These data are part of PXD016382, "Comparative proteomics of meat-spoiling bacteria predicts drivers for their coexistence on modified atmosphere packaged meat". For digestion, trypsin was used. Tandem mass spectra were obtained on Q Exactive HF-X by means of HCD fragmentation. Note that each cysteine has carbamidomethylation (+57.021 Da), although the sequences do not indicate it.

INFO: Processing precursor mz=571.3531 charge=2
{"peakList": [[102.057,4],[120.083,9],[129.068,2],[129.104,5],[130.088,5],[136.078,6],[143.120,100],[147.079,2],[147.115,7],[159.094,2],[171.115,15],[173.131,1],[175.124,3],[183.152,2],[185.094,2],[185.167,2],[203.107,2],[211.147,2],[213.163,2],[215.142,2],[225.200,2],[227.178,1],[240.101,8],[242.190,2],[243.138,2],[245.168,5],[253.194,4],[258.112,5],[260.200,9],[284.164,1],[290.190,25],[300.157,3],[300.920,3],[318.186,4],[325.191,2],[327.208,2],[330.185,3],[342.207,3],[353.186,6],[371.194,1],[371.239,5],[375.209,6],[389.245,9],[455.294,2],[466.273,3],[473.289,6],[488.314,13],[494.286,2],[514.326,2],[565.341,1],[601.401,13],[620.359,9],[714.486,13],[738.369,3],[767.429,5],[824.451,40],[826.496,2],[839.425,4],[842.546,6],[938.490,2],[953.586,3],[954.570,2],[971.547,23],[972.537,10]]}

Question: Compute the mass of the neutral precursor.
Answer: Neutral mass = 2 × (m/z − 1.00728) = 1140.692 Da.

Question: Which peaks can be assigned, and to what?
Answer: y1+ = 147.115, y2+ = 260.200, y3+ = 389.245, y4+ = 488.314, y5+ = 601.401, y6+ = 714.486, y7+ = 842.546, b2+ = 171.115, b3+ = 300.157, y1-H2O+ = 129.104, y1-NH3+ = 130.088, y2-H2O+ = 242.190, y8-H2O+ = 953.586, y8-NH3+ = 954.570, a2+ = 143.120, int LV-CO = 185.167, int LV = 213.163, int IE-CO = 215.142, int LL = 227.178, int EQ-H2O = 240.101, int IE = 243.138, int EQ = 258.112, int LVE = 342.207, int LLVE = 455.294, E immonium = 102.057

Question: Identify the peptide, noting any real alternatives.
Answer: GIEQLLVELK [near certain]

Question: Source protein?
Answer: Sensor histidine kinase (MX635_04825, A0AAW8R8N8, Carnobacterium divergens), residues 230 to 239; it is shared, with other genes numbering 1.

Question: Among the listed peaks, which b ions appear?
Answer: b2 and b3.

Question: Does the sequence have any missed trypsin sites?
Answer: There are none.